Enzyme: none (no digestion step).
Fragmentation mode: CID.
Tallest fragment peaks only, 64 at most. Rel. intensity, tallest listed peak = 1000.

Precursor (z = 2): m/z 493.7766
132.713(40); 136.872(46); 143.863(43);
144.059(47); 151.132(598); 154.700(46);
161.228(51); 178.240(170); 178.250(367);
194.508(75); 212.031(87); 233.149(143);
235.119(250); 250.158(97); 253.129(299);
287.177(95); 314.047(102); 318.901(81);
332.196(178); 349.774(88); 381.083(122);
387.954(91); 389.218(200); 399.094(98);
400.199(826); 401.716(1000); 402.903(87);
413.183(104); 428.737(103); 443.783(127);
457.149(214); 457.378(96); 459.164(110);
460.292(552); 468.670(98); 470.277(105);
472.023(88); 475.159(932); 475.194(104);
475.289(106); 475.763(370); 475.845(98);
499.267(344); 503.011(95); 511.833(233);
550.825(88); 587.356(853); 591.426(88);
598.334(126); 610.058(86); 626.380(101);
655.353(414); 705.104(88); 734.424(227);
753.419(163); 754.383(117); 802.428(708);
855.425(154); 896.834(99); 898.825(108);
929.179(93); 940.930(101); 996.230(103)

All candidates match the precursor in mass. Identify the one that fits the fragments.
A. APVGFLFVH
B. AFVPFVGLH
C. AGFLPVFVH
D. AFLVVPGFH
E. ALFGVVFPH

E = ALFGVVFPH. Matching b and y ions: 0 for A, 0 for B, 2 for C, 2 for D and 11 for E.

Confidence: 99%
Peaks accounted for:
401.716  y7++
587.356  b6
400.199  y3
802.428  y7
655.353  y6
499.267  y4
253.129  y2
235.119  y2-H2O
734.424  b7
389.218  b4
332.196  b3
598.334  y5
470.277  b5-H2O